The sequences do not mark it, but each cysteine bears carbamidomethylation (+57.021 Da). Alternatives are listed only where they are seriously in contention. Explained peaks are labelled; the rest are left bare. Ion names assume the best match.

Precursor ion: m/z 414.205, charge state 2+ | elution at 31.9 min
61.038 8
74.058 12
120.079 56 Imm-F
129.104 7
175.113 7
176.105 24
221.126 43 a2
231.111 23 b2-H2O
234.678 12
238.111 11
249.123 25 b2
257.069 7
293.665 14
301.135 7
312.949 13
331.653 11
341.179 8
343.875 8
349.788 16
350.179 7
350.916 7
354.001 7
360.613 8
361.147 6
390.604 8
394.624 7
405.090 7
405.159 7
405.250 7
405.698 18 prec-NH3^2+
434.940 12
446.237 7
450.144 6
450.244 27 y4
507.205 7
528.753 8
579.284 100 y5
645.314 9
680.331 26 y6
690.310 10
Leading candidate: FTEGAFR (prob. 90%)
Modifications: none | Chemical formula: C38H54N10O11 | Bond coverage: 3 of 6 | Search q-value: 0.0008 | From protein: Isocitrate dehydrogenase (NADP(+)) (icd, I3R7T1) | Protein's organism: Haloferax mediterranei | Order not shown by the fragments: G4-R7

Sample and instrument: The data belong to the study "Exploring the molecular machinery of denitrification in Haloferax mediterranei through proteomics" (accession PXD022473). The sample is from Haloferax mediterranei ATCC 33500. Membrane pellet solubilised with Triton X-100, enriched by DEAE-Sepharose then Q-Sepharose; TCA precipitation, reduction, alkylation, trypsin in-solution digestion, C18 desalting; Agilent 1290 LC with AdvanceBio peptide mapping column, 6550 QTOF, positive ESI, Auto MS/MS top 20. Conditions of this sample: strain: R-4 (ATCC 33500); material: membrane fraction (detergent micelles); genotype: wild type; treatment: anaerobic with 50 mM nitrate (denitrifying); time: 6 days anaerobic incubation; medium: 20% salt water with 0.5% yeast extract; extract: Triton X-100 solubilised membrane proteins; method: reversed-phase peptide LC, positive ESI QTOF, Auto MS/MS. The digest was prepared with trypsin. Fragmentation mode: CID.